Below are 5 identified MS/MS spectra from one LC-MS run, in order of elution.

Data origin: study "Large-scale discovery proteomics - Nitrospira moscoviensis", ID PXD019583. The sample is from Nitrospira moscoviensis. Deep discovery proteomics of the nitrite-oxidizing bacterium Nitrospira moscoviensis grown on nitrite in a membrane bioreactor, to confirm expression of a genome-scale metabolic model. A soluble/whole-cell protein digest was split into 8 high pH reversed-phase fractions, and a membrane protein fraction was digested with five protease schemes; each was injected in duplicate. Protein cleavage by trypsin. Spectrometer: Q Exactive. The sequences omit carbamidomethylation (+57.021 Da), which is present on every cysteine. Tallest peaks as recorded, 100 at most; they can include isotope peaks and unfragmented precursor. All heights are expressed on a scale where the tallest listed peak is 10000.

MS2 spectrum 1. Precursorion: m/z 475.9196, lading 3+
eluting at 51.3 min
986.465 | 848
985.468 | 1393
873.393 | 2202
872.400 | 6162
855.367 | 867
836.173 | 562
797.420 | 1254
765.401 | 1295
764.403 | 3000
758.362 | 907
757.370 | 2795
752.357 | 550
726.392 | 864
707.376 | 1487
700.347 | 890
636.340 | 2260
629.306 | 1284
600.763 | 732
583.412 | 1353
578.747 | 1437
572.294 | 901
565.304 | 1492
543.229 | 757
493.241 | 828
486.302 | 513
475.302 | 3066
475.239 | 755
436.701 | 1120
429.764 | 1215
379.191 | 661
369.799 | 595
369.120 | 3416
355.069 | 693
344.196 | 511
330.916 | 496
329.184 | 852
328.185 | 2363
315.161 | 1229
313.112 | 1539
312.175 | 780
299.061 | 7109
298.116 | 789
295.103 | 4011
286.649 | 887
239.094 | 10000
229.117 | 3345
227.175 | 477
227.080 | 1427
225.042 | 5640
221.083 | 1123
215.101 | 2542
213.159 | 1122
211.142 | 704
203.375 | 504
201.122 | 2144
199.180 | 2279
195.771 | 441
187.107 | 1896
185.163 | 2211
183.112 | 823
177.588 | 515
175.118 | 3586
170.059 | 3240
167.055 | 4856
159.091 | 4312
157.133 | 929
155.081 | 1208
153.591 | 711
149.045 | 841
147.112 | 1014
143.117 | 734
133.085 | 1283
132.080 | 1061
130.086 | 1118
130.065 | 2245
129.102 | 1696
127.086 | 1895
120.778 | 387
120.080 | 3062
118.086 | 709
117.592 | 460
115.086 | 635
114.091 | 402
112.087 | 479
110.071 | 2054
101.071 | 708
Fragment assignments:
- immonium H, 110.071
- immonium R-NH3, 112.087
- y1, 175.118
- a2, 201.122
- b2, 229.117
- y4²⁺, 286.649
- y2, 312.175
- y5²⁺, 315.161
- b3, 328.185
- b3 isotope, 329.184
- y7²⁺, 379.191
- y8²⁺, 436.701
- y9²⁺, 493.241
- y4, 572.294
- y5, 629.306
- y6, 700.347
- b7, 726.392
- y7, 757.370
- b8, 797.420
- y8-NH3, 855.367
- y8, 872.400
- y9, 985.468
- y9 isotope, 986.465
Proposed peptides:
#1 IDVLIN[Deamidated]GAGPYHR, probability 0.99

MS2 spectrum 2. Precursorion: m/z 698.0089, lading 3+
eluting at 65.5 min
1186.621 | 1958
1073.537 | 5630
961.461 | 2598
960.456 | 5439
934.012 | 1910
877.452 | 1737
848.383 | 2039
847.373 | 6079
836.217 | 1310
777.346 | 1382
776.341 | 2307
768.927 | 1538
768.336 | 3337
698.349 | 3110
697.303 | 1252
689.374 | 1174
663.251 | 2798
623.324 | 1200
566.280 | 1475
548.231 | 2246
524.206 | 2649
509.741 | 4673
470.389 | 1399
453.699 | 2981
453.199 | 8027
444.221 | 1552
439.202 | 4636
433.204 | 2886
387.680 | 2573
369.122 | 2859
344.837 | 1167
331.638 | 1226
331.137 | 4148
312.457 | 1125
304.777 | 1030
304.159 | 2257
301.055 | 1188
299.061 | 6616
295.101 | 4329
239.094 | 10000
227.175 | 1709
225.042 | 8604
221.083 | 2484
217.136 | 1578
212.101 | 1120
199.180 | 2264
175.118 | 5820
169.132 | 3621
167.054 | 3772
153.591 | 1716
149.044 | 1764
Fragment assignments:
- y1, 175.118
- internal LL-CO, 199.180
- a2, 217.136
- internal LL, 227.175
- y2, 304.159
- y3, 433.204
- b4, 439.202
- b8²⁺, 453.199
- b8²⁺ isotope, 453.699
- b9²⁺, 509.741
- y4, 548.231
- b10²⁺, 566.280
- y5, 663.251
- b7, 768.336
- y6, 776.341
- y6 isotope, 777.346
- y7, 847.373
- y7 isotope, 848.383
- y8, 960.456
- y8 isotope, 961.461
- y9, 1073.537
- y10, 1186.621
Proposed peptides:
#1 LMHGEEAHLLLALDDEER via the M+1 peak, probability 0.99

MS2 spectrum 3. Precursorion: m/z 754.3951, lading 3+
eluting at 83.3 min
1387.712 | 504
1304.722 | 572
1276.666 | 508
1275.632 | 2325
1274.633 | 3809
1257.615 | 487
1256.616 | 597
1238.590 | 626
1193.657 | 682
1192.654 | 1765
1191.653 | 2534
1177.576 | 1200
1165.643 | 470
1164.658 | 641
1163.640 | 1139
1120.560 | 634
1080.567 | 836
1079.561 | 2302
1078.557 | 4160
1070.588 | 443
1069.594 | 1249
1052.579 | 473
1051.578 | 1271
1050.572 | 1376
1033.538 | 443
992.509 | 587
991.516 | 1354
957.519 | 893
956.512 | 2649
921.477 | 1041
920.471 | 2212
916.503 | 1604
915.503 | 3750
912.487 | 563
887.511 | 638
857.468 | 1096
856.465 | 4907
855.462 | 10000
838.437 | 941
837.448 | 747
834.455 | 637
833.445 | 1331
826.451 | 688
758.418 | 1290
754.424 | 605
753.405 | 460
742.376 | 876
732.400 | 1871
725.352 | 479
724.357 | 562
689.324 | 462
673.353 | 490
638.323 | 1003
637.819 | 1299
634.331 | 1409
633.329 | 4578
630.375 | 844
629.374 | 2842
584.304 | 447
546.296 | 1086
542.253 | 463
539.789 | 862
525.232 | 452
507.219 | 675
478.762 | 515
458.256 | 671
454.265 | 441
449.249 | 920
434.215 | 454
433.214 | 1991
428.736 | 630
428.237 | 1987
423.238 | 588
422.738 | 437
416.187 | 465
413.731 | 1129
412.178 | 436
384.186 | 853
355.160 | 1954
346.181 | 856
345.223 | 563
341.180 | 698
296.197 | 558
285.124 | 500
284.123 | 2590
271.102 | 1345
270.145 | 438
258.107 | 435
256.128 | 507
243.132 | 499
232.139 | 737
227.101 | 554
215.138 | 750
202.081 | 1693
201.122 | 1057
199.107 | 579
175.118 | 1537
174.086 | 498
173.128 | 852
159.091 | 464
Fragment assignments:
- internal SL-CO, 173.128
- a2, 174.086
- y1, 175.118
- internal SL, 201.122
- b2, 202.081
- internal GEA, 258.107
- b3-H2O, 271.102
- internal PGE, 284.123
- internal PGE isotope, 285.124
- y3, 346.181
- internal PGEA, 355.160
- b4-H2O, 384.186
- y4-NH3, 416.187
- y4, 433.214
- y4 isotope, 434.215
- b6-H2O, 542.253
- y5, 546.296
- y6, 633.329
- y6 isotope, 634.331
- y13²⁺, 637.819
- y13²⁺ isotope, 638.323
- b7, 673.353
- y7, 732.400
- b8-H2O, 742.376
- y8, 833.445
- y8 isotope, 834.455
- b9-H2O, 855.462
- b9-H2O isotope, 856.465
- b9-H2O 2nd isotope, 857.468
- y9, 920.471
- y9 isotope, 921.477
- y10, 991.516
- y11, 1120.560
- y12, 1177.576
- y13-H2O, 1256.616
- y13-H2O isotope, 1257.615
- y13, 1274.633
- y13 isotope, 1275.632
- y14, 1387.712
Proposed peptides:
#1 NSSLSAISLLPGEASTVSISGNR via the M+1 peak, probability 0.99

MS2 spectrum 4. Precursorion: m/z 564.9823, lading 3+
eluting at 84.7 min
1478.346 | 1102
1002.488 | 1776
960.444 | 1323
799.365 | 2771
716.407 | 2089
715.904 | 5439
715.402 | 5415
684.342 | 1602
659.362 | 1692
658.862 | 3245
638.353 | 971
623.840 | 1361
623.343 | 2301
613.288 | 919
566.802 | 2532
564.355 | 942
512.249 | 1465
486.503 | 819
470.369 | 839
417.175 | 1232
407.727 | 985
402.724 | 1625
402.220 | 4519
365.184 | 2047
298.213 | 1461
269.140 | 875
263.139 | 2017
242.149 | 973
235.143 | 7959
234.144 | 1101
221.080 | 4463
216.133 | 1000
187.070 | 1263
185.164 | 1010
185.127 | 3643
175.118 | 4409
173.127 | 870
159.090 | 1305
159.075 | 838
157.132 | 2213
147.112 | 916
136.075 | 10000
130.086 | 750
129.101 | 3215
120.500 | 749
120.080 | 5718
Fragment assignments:
- immonium Y, 136.075
- internal LA-CO, 157.132
- y1, 175.118
- internal LA, 185.127
- a2, 235.143
- b2, 263.139
- internal LAI, 298.213
- y6²⁺, 402.220
- y6²⁺ isotope, 402.724
- y9²⁺, 566.802
- y10²⁺, 623.343
- y10²⁺ isotope, 623.840
- y11²⁺, 658.862
- y11²⁺ isotope, 659.362
- y12²⁺, 715.402
- y12²⁺ isotope, 715.904
- y12²⁺ 2nd isotope, 716.407
- y8-NH3, 1002.488
Proposed peptides:
#1 YVLAILTDLTERER via the M+1 peak, probability 0.90

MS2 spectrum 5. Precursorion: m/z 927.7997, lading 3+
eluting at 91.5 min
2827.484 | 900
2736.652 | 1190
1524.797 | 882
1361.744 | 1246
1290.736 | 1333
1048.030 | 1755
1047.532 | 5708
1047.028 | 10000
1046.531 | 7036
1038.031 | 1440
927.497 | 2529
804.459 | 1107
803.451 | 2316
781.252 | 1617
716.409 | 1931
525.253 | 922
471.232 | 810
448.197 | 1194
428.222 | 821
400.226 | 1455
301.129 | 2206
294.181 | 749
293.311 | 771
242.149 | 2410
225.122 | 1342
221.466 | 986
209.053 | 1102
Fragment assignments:
- b2-NH3, 225.122
- b2, 242.149
- internal PPV, 294.181
- internal WN, 301.129
- y3, 400.226
- b3, 428.222
- internal WNF, 448.197
- b4-NH3, 525.253
- y7, 803.451
- y7 isotope, 804.459
- y19-NH3²⁺, 1038.031
- y19²⁺, 1046.531
- y19²⁺ isotope, 1047.028
- y19²⁺ 2nd isotope, 1047.532
- y19²⁺ 3rd isotope, 1048.030
- y12, 1290.736
- y13, 1361.744
- y14, 1524.797
Proposed peptides:
#1 LQWNFPPVNCYASTTVVAFGKPQR via the M+1 peak, probability 0.85